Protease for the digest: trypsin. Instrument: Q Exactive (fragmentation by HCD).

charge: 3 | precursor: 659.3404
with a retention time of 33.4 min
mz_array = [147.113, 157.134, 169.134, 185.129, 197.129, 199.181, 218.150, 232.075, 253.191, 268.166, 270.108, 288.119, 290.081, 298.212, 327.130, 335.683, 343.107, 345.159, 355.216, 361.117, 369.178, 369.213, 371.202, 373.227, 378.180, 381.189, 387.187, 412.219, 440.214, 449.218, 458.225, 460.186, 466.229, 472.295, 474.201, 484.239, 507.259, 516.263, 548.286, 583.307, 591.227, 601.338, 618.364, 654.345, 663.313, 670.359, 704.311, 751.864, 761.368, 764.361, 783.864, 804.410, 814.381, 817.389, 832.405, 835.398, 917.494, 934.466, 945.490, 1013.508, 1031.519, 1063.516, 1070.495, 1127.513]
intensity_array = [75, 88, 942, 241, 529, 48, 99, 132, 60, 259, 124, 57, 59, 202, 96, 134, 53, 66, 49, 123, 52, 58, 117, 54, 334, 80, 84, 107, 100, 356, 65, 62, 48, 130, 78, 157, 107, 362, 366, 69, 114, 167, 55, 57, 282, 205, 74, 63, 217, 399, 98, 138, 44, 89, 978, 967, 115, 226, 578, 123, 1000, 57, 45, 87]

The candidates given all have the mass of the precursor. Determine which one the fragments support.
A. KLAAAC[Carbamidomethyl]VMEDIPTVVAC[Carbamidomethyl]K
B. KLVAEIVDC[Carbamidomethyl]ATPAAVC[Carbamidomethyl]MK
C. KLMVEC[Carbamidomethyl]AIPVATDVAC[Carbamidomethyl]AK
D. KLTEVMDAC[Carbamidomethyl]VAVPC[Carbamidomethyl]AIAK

C, sequence KLMVEC[Carbamidomethyl]AIPVATDVAC[Carbamidomethyl]AK. Matching b and y ions: 4 for A, 1 for B, 18 for C and 3 for D.

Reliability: confident, 99%
Matched peaks: 1031.52 (y10+), 832.41 (b7+), 835.40 (y8+), 169.13 (int(PV-CO)), 945.49 (b8+), 197.13 (int(PV)), 764.36 (y7+), 548.29 (y5+), 516.26 (y10++), 449.22 (y4+), 378.18 (y3+), 663.31 (y6+), 268.17 (int(PVA)), 185.13 (int(AI)), 934.47 (y9+), 761.37 (b6+), 601.34 (b5+), 484.24 (int(PVATD)), 804.41 (a7+), 232.08 (int(C[Carbamidomethyl]A)), 472.30 (b4+), 270.11 (int(ATD-H2O)), 1013.51 (y10-H2O+), 361.12 (int(EC[Carbamidomethyl]A)), 917.49 (a8+), 507.26 (y10-H2O++), 218.15 (y2+), 817.39 (y8-H2O+), 157.13 (int(AI-CO)), 387.19 (int(VATD)), 381.19 (b6++), 474.20 (int(EC[Carbamidomethyl]AI)), 147.11 (y1+), 583.31 (int(PVATDV)), 345.16 (int(C[Carbamidomethyl]AI)), 460.19 (int(VEC[Carbamidomethyl]A)), 290.08 (int(EC[Carbamidomethyl])), 369.21 (int(PVAT)), 288.12 (int(ATD)), 373.23 (b3+), 343.11 (int(EC[Carbamidomethyl]A-H2O)), 355.22 (b3-H2O+)